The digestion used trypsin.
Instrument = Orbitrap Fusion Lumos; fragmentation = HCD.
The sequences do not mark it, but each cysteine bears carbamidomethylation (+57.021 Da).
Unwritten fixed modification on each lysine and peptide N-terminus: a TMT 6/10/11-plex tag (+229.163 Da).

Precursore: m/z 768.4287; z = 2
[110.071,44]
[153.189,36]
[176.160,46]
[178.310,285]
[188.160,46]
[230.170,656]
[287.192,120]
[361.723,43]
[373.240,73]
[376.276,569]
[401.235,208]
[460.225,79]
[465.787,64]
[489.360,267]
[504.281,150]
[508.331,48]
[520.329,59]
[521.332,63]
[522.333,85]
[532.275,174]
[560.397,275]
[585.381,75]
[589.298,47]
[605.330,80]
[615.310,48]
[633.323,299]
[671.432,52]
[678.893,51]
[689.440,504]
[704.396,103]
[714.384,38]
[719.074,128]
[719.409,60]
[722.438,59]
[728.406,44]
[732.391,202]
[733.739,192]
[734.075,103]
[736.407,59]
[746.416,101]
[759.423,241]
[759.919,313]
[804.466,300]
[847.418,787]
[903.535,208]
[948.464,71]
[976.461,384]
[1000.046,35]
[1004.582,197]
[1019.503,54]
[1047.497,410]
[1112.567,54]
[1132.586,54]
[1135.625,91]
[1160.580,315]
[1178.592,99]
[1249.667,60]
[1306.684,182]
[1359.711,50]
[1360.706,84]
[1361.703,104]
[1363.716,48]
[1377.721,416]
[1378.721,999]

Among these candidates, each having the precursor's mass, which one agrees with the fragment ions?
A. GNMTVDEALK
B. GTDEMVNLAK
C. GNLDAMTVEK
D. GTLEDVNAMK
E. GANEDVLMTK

Final answer: A, GNMTVDEALK. Tally of matched b and y ions: 18 for A, 6 for B, 6 for C, 4 for D and 4 for E.

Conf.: 0.99
Peak annotations: 230.17 (whole tag), 287.19 (b1), 373.24 (a2), 376.28 (y1), 401.24 (b2), 489.36 (y2), 504.28 (a3), 532.28 (b3), 560.40 (y3), 605.33 (a4), 615.31 (b4-H2O), 633.32 (b4), 671.43 (y4-H2O), 689.44 (y4), 704.40 (a5), 714.38 (b5-H2O), 732.39 (b5), 759.42 (prec-H2O^2+), 759.92 (prec-NH3^2+), 804.47 (y5), 847.42 (b6), 903.54 (y6), 948.46 (a7), 976.46 (b7), 1004.58 (y7), 1019.50 (a8), 1047.50 (b8), 1132.59 (a9), 1135.63 (y8), 1160.58 (b9), 1249.67 (y9)